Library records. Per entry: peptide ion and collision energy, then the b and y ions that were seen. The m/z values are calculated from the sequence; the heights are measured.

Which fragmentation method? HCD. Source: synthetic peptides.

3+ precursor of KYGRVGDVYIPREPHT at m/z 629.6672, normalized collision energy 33
-----
120.066 / 23.00 y_1,
257.124 / 14.00 y_2,
354.177 / 22.00 y_3,
368.690 / 16.00 y_6^2,
388.706 / 27.00 b_7^2,
425.233 / 6.00 y_7^2,
438.240 / 18.01 b_8^2,
505.288 / 12.00 b_4,
506.764 / 9.00 y_8^2,
519.772 / 37.99 b_9^2,
556.298 / 8.00 y_9^2,
576.314 / 18.01 b_10^2,
639.321 / 4.00 y_5,
702.891 / 11.00 b_12^2,
736.374 / 100.00 y_6,
767.412 / 47.00 b_13^2,
776.405 / 37.99 b_7,
798.418 / 12.00 y_14^2,
815.939 / 35.01 b_14^2,
849.458 / 16.00 y_7,
875.473 / 15.00 b_8,
879.950 / 23.00 y_15^2,
884.468 / 7.00 b_15^2,
1012.521 / 6.00 y_8,
1038.537 / 23.00 b_9,
1111.589 / 4.00 y_9,
1151.621 / 4.00 b_10
-----

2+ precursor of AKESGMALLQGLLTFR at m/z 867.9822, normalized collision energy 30
-----
175.119 / 17.00 y_1,
200.139 / 47.00 b_2,
322.187 / 10.00 y_2,
329.182 / 38.99 b_3,
416.214 / 11.00 b_4,
423.235 / 27.00 y_3,
473.235 / 8.00 b_5,
536.319 / 24.00 y_4,
604.276 / 25.00 b_6,
649.403 / 10.00 y_5,
675.313 / 30.00 b_7,
706.425 / 70.02 y_6,
788.397 / 37.99 b_8,
832.464 / 30.00 y_15^2,
834.483 / 85.01 y_7,
901.481 / 27.00 b_9,
947.567 / 100.00 y_8,
1029.540 / 16.00 b_10,
1060.651 / 77.98 y_9,
1086.561 / 6.00 b_11,
1131.688 / 89.01 y_10,
1199.645 / 7.00 b_12,
1262.729 / 27.00 y_11,
1312.729 / 9.00 b_13,
1319.750 / 39.99 y_12,
1406.782 / 66.02 y_13,
1535.825 / 50.98 y_14
-----

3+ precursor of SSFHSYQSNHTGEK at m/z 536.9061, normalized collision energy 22
-----
575.760 / 100.00 y_10^2,
644.289 / 100.00 y_11^2,
717.823 / 50.00 y_12^2,
731.803 / 100.00 b_13^2
-----

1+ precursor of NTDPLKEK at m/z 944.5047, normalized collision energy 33
-----
147.113 / 2.00 y_1,
216.098 / 11.00 b_2,
276.155 / 6.00 y_2,
331.125 / 7.00 b_3,
404.250 / 25.00 y_3,
428.178 / 17.00 b_4,
517.334 / 4.00 y_4,
541.262 / 7.00 b_5,
614.387 / 100.00 y_5,
669.357 / 3.00 b_6,
729.414 / 6.00 y_6,
798.399 / 20.00 b_7,
830.462 / 3.00 y_7
-----

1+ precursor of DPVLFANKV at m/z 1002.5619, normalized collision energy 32
-----
213.087 / 12.00 b_2,
246.181 / 12.00 y_2,
312.155 / 100.00 b_3,
360.224 / 18.99 y_3,
425.239 / 75.98 b_4,
431.261 / 24.00 y_4,
572.308 / 52.98 b_5,
578.330 / 34.01 y_5,
643.345 / 39.99 b_6,
691.414 / 22.00 y_6,
757.388 / 10.00 b_7,
790.482 / 3.00 y_7,
887.535 / 33.01 y_8
-----

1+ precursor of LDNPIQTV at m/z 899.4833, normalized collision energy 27
-----
118.086 / 4.00 y_1,
229.118 / 4.00 b_2,
343.161 / 41.99 b_3,
347.193 / 26.00 y_3,
440.214 / 66.02 b_4,
553.298 / 62.99 b_5,
557.329 / 100.00 y_5,
671.372 / 25.00 y_6,
681.357 / 77.98 b_6,
782.404 / 47.00 b_7
-----

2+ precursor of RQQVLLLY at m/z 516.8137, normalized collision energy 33
-----
182.081 / 29.00 y_1,
256.651 / 6.00 b_4^2,
295.165 / 16.00 y_2,
313.193 / 7.00 b_5^2,
369.735 / 1.00 b_6^2,
413.226 / 5.00 b_3,
512.294 / 21.00 b_4,
625.378 / 48.00 b_5,
738.462 / 100.00 b_6,
851.546 / 30.00 b_7
-----